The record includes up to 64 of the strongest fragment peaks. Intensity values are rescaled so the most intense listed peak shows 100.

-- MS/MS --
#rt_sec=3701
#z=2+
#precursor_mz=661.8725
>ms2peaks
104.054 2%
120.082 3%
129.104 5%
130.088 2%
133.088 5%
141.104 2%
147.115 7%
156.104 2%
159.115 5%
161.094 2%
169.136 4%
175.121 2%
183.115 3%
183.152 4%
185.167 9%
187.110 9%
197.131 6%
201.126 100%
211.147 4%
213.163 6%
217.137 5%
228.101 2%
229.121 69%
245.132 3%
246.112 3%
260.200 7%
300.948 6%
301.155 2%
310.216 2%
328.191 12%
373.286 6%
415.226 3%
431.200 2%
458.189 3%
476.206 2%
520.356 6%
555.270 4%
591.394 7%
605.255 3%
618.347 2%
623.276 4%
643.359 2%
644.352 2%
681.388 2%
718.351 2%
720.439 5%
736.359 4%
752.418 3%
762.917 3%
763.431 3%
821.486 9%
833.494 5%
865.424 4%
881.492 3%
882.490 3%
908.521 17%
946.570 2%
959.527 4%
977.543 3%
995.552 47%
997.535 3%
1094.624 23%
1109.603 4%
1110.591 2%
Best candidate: DIVSSTEAFILK
Confidence in the match: near certain, 99%
Mods: none
Elemental formula: C60H99N13O20
Calculated monoisotopic mass: 1321.7129 Da
Precursor error: +13.2 ppm
Share of listed intensity explained: 73%
Bonds covered: 10 of 11
Neutral mass: 1321.730 Da
Peak annotations: 120.082 = Imm-F, 129.104 = y1-H2O, 130.088 = y1-NH3, 147.115 = y1, 159.115 = internal-VS-CO, 185.167 = internal-IV-CO, 187.110 = internal-VS, 201.126 = a2, 213.163 = internal-IV, 229.121 = b2, 260.200 = y2, 328.191 = b3, 373.286 = y3, 415.226 = b4, 520.356 = y4, 591.394 = y5, 720.439 = y6, 821.486 = y7, 908.521 = y8, 977.543 = y9-H2O, 995.552 = y9, 1094.624 = y10

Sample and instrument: Conditions of this sample: material: bacterial cells; medium: meat simulation medium; time: exponential growth phase. Enzyme: trypsin. Spectra were acquired by HCD fragmentation; the instrument was Q Exactive HF-X.